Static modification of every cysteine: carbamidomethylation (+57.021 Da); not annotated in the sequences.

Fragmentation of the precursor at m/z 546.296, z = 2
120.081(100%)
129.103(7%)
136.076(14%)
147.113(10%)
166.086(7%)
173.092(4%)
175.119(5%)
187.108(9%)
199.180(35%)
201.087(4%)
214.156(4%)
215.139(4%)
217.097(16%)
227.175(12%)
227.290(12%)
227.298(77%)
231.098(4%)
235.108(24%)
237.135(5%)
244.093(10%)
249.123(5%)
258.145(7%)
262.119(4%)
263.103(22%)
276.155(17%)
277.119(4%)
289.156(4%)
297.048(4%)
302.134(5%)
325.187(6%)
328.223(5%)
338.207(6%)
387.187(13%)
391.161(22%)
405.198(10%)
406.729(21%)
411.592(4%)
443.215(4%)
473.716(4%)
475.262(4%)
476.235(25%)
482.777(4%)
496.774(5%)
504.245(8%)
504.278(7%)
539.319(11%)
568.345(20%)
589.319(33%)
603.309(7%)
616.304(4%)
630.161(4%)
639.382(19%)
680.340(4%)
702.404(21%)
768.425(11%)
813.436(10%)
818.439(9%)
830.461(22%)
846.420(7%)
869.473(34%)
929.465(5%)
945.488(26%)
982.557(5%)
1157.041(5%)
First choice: NFQKAINEK (strong)
Mods: none
Elemental formula: C48H78N14O15
Calculated mass: 1090.5771 Da
Explained intensity: 33%
Cleavages seen: 5 of 8
Order not fixed by the main ion series: N1-F2, Q3-A5
Labelled peaks:
* 120.081 = F immonium
* 129.103 = y1-18
* 147.113 = y1
* 258.145 = y2-18
* 262.119 = b2
* 276.155 = y2
* 406.729 = y7-18^2+
* 589.319 = b5
* 702.404 = b6
* 813.436 = y7-17
* 830.461 = y7
* 945.488 = b8

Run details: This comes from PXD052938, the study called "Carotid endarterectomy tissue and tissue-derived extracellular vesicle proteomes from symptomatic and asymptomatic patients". The sample was taken from Homo sapiens. The enzyme used for digestion was trypsin. Measured on Orbitrap Exploris 480 (HCD).